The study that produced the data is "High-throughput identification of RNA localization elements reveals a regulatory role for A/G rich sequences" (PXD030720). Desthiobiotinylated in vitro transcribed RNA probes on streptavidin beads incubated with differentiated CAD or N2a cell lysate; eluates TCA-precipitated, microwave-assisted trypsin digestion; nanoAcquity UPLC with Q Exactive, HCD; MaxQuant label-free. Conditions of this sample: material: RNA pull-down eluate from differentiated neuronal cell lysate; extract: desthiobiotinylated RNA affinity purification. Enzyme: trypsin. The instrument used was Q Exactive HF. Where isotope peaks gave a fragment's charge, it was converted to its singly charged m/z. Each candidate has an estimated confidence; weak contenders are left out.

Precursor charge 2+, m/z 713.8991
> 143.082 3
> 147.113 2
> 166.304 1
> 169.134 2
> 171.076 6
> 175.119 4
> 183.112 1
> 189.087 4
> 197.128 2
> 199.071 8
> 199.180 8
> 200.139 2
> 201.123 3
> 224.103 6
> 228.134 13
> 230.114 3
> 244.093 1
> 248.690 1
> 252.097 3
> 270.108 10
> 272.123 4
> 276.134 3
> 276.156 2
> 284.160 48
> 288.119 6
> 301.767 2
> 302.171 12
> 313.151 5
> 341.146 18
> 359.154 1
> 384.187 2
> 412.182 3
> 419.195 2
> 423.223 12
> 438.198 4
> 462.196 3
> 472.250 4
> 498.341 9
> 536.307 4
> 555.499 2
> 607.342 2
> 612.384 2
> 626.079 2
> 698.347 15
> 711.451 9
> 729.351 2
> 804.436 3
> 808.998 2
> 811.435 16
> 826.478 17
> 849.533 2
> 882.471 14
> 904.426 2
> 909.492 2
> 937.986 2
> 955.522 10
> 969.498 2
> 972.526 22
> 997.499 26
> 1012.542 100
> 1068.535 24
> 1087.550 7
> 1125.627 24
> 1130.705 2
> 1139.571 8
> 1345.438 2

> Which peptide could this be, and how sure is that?
STLIGEDVNPLIR 99%

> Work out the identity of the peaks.
b2-18: 171.076
y1: 175.119
b2: 189.087
b3-18: 284.160
b3: 302.171
y4: 498.341
y5: 612.384
y6: 711.451
y7: 826.478
y8: 955.522
y9: 1012.542
y10: 1125.627

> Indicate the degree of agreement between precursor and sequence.
The theoretical m/z is 713.8986, which gives an error of +0.6 ppm.

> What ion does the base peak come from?
m/z 1012.542, ion y9, the last 9 residues (GEDVNPLIR), charge 1+.

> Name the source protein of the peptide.
DNA mismatch repair protein Msh3 (Msh3, P13705), residues 295 to 307; it is shared, with other genes numbering 2.